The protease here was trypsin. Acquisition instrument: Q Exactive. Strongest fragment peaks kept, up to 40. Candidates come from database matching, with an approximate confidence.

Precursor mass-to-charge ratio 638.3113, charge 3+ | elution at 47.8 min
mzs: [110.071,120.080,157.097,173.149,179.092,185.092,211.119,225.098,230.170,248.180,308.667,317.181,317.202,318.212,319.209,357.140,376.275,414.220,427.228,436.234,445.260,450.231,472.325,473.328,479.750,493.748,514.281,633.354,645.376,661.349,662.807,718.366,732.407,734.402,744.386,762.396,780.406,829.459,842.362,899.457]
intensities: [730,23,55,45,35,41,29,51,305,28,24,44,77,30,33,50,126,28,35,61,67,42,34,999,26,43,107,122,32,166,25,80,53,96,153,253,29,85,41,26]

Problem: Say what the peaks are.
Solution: 376.275 -> y1; 473.328 -> y2; 645.376 -> y4; 732.407 -> y5; 829.459 -> y6; 317.202 -> b1; 445.260 -> b2; 514.281 -> b3-H3PO4; 661.349 -> b4-H3PO4; 762.396 -> b5-H3PO4; 842.362 -> b5-H2O; 899.457 -> b6-H3PO4; 450.231 -> b6-H3PO4++; 493.748 -> b7-H3PO4++; 157.097 -> int. SP-CO; 185.092 -> int. SP; 225.098 -> int. HS; 357.140 -> int. PSGD; 110.071 -> imm. H; 120.080 -> imm. F; 230.170 -> cleaved tag

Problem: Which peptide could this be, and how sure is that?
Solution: [+229.1629]-SQS[+79.9663]FTHSPSGDPK[+229.1629] (very likely)

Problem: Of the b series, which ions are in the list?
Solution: b1 and b2.

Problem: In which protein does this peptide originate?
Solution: Centrosomal protein of 170 kDa protein B (CEP170B, Q9Y4F5), residues 419 to 431.